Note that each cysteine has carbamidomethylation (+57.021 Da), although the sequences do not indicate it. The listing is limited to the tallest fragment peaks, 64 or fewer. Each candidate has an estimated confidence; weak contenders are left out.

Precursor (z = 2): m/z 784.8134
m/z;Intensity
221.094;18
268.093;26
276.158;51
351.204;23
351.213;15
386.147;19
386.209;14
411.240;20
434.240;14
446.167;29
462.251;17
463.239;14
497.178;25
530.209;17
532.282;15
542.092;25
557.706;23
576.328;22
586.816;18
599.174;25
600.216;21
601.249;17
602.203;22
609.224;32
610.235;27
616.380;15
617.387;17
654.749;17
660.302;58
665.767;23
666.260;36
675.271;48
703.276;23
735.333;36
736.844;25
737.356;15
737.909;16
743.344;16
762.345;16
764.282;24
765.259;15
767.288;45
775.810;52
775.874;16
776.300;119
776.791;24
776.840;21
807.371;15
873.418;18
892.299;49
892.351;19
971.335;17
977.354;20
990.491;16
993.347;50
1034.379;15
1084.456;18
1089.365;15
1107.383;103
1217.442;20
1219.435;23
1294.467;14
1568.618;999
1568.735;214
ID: YGLQNTEY[Phospho]EDEK [near certain]
Mods: phosphorylation on Y8 | Molecular formula: C64H94N15O29P | Theoretical neutral mass: 1567.6079 Da | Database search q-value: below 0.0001 | Taxon: Homo sapiens | Residues whose order the peaks leave open: L3-Q4, E7-D10, E11-K12
Peak identities:
m/z 221.09: b2
m/z 276.16: y2
m/z 497.18: y7++
m/z 609.22: y9-H2O++
m/z 660.30: b6-NH3
m/z 665.77: y10-H2O++
m/z 666.26: y10-NH3++
m/z 703.28: y11++
m/z 775.81: p-H2O++
m/z 776.30: p-NH3++
m/z 892.30: y6
m/z 993.35: y7
m/z 1089.37: y8-H2O
m/z 1107.38: y8
m/z 1217.44: y9-H2O
m/z 1568.62: p

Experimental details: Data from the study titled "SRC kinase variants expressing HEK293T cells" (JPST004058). The material is from Homo sapiens. Sample details: strain: HEK293T; material: cell lysate; extract: TiO2 phosphopeptide enrichment. Enzyme used for proteolysis: trypsin.